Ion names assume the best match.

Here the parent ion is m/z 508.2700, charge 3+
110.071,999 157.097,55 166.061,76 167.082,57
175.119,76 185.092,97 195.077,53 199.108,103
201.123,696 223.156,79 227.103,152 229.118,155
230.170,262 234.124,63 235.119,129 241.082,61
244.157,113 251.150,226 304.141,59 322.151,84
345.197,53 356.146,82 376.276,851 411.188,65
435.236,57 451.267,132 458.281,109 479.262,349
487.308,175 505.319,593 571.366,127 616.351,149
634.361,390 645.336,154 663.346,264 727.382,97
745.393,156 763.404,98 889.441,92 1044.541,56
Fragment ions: y1 +K(tmt) = 376.276 | y2 +E = 505.319 | y3 +E = 634.361 | y4 +E = 763.404 | y7 +PSP = 1044.541 | b2 +DL = 229.118 | b4 +LH = 479.262 | b6 +PS = 663.346 | b8 +PE = 889.441 | y2-H2O = 487.308 | y2-H2O 2+ = 244.157 | y3-H2O = 616.351 | y4-H2O = 745.393 | b6-H2O = 645.336 | a2 = 201.123 | a4 = 451.267 | internal-PS-CO = 157.097 | internal-PS-H2O = 167.082 | internal-PS = 185.092 | internal-PE-CO = 199.108 | internal-LH-CO = 223.156 | internal-PE = 227.103 | internal-HP = 235.119 | internal-LH = 251.150 | internal-HPS-H2O = 304.141 | internal-HPS = 322.151 | internal-PEE = 356.146 | internal-PSPE = 411.188 | internal-LHPS = 435.236 | immonium H = 110.071 | intact tag = 230.170
Proposed peptide: DLLHPSPEEEK(tmt) (high, 99%)
Modifications: a TMT 6/10/11-plex tag on K11
Chemical formula: C64[13C]4H108N15[15N]O23
Theoretical neutral mass: 1521.7878 Da
Mass error: +0.3 ppm
Backbone bonds with an ion: 7 of 10
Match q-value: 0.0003
From protein: Small ribosomal subunit protein eS27 (RPS27, P42677)
Neutral mass: 1521.788 Da

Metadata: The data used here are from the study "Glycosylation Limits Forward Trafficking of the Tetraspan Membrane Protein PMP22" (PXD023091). The analysed material came from Homo sapiens. HEK293 cells transfected with myc-PMP22 variants; anti-myc co-IP from CHAPS lysates, chloroform/methanol precipitation, trypsin digestion, TMT 6-plex labelling; MudPIT LC-MS/MS on Q Exactive HF or Exploris 480, DDA HCD. Conditions of this sample: strain: HEK293; material: cell lysate; treatment: anti-myc co-immunoprecipitation (PMP22 bait); extract: anti-myc immunoprecipitate; method: TMT 6-plex, MudPIT LC-MS/MS. Digestion: trypsin. Precursors were fragmented using HCD.